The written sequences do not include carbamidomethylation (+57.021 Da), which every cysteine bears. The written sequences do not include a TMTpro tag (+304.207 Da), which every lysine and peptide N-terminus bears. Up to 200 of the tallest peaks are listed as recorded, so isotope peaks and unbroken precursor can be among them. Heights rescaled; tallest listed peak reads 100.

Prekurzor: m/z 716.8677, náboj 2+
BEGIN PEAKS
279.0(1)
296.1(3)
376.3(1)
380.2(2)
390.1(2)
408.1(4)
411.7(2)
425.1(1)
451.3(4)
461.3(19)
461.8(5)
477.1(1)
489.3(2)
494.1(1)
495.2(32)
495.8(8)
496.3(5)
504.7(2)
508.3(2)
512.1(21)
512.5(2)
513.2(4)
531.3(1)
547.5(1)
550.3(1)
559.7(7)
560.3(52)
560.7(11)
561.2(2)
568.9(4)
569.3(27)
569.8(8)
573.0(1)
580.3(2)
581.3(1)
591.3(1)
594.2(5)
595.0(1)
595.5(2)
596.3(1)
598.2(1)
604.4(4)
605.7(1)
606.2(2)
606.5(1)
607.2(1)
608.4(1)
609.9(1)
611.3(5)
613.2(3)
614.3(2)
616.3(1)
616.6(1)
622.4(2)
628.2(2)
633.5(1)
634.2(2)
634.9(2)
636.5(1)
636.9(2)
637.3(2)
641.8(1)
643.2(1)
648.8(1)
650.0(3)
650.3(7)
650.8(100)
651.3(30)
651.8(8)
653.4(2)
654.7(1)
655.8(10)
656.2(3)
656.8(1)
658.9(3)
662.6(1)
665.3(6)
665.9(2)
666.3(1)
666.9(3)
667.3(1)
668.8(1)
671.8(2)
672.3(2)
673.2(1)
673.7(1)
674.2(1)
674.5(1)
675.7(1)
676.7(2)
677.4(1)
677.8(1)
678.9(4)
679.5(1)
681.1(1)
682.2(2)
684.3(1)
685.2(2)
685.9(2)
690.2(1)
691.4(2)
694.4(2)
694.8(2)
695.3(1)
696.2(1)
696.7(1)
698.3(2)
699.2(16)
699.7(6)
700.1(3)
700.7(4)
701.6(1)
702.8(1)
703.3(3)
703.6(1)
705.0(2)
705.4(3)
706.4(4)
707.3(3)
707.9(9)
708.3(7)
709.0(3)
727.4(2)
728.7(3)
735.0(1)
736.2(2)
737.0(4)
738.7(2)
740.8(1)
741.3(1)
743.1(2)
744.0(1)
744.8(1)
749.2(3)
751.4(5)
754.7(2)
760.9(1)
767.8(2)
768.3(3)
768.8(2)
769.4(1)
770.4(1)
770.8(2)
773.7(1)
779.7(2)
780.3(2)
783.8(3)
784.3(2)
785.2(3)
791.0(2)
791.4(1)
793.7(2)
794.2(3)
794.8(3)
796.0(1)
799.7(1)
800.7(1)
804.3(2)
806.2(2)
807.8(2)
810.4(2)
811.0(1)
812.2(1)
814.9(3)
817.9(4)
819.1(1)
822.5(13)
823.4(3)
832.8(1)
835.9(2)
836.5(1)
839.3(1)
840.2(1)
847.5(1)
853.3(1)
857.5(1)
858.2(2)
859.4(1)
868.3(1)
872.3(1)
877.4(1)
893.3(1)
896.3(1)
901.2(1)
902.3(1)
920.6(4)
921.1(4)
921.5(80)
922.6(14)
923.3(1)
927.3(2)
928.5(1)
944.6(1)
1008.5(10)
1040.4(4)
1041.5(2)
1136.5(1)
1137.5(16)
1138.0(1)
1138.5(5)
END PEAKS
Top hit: ALDFAVSEYN, firm
Mods: only the fixed ones
Calculated mass: 1431.7207 Da
Error: +0.1 ppm
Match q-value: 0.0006
Source protein: Cystatin-C (CST3, O19092)
Residues: 52-61
Measured neutral mass: 1431.721 Da
Termini: one end was not made by the enzyme
Residues the ladder does not order: A1-D3, Y9-N10
Fragment ions: 296.1 [y2] | 512.1 [y4] | 611.3 [y5] | 682.2 [y6] | 604.4 [b3] | 751.4 [b4] | 822.5 [b5] | 921.5 [b6] | 1008.5 [b7] | 1137.5 [b8] | 408.1 [y3-17] | 495.2 [y4-17] | 594.2 [y5-17] | 665.3 [y6-17] | 461.3 [a2] | 707.9 [p-18^2+] | 823.4 [b5 M+1] | 922.6 [b6 M+1]

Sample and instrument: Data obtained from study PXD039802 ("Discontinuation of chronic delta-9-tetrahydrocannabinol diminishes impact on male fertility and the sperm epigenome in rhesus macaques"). Source organism: Macaca mulatta. Recorded for this sample: run type: fraction series; material: seminal fluid; mixed conditions: pre-THC, moderate THC, heavy THC and post-discontinuation samples plus pooled reference. Protease for the digest: trypsin. These spectra were measured on Orbitrap Fusion. Expect fragment mass errors of up to 0.5 m/z.